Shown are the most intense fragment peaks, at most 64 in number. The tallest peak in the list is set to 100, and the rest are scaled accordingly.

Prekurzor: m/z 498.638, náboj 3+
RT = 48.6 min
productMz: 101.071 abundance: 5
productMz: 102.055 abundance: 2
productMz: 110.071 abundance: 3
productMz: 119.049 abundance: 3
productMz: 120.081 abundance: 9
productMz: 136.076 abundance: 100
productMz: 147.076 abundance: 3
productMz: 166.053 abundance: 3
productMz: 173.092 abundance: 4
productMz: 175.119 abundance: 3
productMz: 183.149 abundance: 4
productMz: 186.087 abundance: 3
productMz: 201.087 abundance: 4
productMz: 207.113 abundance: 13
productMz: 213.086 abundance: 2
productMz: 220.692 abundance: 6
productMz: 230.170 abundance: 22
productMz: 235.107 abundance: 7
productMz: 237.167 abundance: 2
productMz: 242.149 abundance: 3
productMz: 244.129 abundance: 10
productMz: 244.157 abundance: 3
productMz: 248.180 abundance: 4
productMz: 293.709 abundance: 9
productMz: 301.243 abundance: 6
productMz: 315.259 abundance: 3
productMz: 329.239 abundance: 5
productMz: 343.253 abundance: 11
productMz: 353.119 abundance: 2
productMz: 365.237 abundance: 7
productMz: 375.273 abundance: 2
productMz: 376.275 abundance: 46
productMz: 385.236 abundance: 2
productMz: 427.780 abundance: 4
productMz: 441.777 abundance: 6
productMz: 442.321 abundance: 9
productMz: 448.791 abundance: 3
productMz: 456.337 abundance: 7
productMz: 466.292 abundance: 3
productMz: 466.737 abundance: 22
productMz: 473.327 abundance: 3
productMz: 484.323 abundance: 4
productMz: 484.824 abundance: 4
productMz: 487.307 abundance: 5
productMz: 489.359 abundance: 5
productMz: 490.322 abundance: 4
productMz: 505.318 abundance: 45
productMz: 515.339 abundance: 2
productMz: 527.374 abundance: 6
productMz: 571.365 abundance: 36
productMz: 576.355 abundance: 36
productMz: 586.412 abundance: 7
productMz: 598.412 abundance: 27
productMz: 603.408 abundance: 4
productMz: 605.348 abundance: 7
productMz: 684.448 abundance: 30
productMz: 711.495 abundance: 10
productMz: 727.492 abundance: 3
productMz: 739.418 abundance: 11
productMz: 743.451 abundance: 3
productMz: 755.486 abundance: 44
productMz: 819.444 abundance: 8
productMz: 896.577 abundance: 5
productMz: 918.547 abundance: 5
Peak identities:
376.275	y1
505.318	y2
576.355	y3
739.418	y4
343.253	b1
456.337	b2
571.365	b3
684.448	b4
755.486	b5
918.547	b6
487.307	y2-H2O
244.157	y2-H2O²⁺
315.259	a1
727.492	a5
173.092	AE-CO internal
201.087	AE internal
207.113	AY-CO internal
235.107	AY internal
102.055	imm E
136.076	imm Y
230.170	intact tag
Suggested sequence: [TMT6plex]-LLDLAYAEK[TMT6plex] (0.99)
Modified residues: a TMT 6/10/11-plex tag on the N-terminus and a TMT 6/10/11-plex tag on K9 | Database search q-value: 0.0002 | Residues whose order the peaks leave open: none

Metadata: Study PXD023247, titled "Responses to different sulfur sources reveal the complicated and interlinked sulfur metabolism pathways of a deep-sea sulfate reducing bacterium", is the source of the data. Organism(s): Oceanidesulfovibrio marinus. Experimental condition: run type: fraction series; strain: CS1; material: cells. Cleaved with trypsin. MS/MS on Q Exactive Plus, fragmentation by HCD.